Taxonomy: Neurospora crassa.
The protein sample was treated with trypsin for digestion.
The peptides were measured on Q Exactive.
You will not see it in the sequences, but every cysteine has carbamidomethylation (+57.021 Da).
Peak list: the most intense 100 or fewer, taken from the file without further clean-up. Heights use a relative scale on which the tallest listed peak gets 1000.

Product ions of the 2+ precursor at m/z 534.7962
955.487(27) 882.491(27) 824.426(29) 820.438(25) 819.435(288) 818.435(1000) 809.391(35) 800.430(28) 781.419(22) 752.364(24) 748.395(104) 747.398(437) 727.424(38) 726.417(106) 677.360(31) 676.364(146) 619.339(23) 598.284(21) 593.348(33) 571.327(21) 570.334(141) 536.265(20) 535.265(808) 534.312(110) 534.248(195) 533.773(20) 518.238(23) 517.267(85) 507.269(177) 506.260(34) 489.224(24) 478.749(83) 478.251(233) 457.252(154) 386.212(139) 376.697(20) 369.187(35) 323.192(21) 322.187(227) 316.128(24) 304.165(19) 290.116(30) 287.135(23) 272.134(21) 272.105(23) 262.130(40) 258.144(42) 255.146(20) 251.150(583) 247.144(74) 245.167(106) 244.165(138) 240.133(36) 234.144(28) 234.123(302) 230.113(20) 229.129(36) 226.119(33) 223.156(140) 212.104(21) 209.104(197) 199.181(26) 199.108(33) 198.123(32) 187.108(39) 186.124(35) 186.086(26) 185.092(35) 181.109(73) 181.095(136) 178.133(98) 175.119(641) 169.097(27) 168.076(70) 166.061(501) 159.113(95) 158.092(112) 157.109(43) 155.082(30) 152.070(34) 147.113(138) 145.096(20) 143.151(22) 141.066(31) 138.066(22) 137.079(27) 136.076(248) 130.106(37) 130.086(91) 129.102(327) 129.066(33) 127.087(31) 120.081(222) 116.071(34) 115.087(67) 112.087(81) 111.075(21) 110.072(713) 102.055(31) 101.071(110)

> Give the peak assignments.
internal AG-28 (101.07), immonium E (102.06), immonium H (110.07), immonium H isotope (111.08), immonium R-17 (112.09), internal AG (129.07), y1-18 (157.11), y1-17 (158.09), y1 (175.12), internal HA-28 (181.11), internal HA (209.10), a2 (223.16), b2 (251.15), y2-17 (287.14), y2 (304.17), b3 (322.19), b3 isotope (323.19), y9^2+ (478.25), y9^2+ isotope (478.75), y4 (506.26), y5 (619.34), y6 (676.36), y7 (747.40), y7 isotope (748.40), y8-18 (800.43), y8 (818.44), y8 isotope (819.44), y8 2nd isotope (820.44), y9 (955.49)

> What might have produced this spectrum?
IHAAGLTTER - 99%

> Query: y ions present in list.
y1, y2, y4, y5, y6, y7, y8 and y9.

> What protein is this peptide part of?
Actin-related protein 4 (arp-4, Q7SHR0), residues 420 to 429.

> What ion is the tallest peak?
Ion: y8. m/z: 818.435. Corresponds to the last 8 residues (AAGLTTER), charge 1+.

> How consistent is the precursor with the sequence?
The m/z calculates to 534.7935, so the error is +5.1 ppm.